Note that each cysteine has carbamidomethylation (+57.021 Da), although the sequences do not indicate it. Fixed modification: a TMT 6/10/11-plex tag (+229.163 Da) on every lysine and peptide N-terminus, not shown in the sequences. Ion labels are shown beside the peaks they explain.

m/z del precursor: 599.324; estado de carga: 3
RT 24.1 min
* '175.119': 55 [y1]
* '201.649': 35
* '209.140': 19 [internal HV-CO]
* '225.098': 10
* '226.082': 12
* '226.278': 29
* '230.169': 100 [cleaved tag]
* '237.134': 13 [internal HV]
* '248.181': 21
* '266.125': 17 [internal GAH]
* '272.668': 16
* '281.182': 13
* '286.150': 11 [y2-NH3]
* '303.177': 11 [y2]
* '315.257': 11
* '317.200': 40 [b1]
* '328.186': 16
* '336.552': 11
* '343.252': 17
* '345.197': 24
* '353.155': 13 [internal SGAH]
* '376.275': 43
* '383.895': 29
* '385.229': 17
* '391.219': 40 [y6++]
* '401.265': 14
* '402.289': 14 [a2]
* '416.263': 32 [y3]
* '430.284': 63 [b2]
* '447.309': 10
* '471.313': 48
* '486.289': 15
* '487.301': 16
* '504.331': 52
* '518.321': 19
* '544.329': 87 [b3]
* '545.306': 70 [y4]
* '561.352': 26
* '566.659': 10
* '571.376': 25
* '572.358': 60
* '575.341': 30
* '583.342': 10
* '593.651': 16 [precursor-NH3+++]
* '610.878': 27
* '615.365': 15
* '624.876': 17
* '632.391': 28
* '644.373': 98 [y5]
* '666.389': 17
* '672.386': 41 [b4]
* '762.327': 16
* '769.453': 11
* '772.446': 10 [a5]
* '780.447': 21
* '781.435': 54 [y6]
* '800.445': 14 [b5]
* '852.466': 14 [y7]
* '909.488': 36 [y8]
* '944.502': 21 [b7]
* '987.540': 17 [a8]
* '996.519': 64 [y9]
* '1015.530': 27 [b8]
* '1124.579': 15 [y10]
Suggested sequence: SINQQSGAHVELQR - 0.99
Bonds covered: 13 of 13
From protein: Far upstream element-binding protein 3 (FUBP3, Q96I24)
Protein's organism: Homo sapiens
Residues whose order the peaks leave open: none

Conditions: Origin (species): Homo sapiens. Conditions of this sample: strain: SaOS-2; material: osteosarcoma cells; tmt mix: MST4 overexpression and empty vector control, three replicates each. The digest was prepared with trypsin. Instrument: Orbitrap Fusion; fragmentation: HCD.